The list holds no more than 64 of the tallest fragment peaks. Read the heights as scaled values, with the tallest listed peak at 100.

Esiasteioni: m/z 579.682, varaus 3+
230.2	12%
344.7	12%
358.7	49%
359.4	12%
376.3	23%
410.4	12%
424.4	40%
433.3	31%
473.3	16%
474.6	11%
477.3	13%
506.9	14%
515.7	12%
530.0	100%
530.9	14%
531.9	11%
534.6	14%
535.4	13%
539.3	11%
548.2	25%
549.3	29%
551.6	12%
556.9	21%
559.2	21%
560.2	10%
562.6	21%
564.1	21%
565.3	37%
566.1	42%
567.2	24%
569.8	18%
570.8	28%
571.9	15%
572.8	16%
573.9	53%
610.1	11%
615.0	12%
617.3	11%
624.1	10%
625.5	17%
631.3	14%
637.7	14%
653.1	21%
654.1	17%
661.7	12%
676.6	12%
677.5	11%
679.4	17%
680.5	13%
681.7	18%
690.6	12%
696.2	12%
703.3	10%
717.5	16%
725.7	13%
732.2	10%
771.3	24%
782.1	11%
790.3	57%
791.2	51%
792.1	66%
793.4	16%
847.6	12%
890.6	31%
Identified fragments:
376.3 y1 +K(+229.16)
433.3 y2 +G
679.4 y4 +VF
793.4 y5 +N
890.6 y6 +P
358.7 b2^2+ +(+229.16)-K(+229.16)E
847.6 b3 +M
424.4 b3^2+
530.0 b5^2+ +PN
653.1 b7^2+ +VF
681.7 b8^2+ +G
573.9 parent-H2O^3+
Potential peptides:
- (+229.16)-K(+229.16)EMPNVFGK(+229.16) - 0.95
Calculated monoisotopic mass: 1736.0263 Da; Explained intensity: 30%; Backbone bonds with an ion: 6 of 8; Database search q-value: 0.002; From protein: EH domain-containing protein 1 (EHD1, Q9H4M9); Location: 316-324; Order not fixed by the main ion series: K1-E2, V6-F7

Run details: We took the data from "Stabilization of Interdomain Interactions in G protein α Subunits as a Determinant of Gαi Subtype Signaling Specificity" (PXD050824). The origin of the sample is Homo sapiens. Proteolysis was carried out with trypsin. Data were collected with CID fragmentation on Orbitrap Fusion. Fragment tolerance: 0.5 m/z.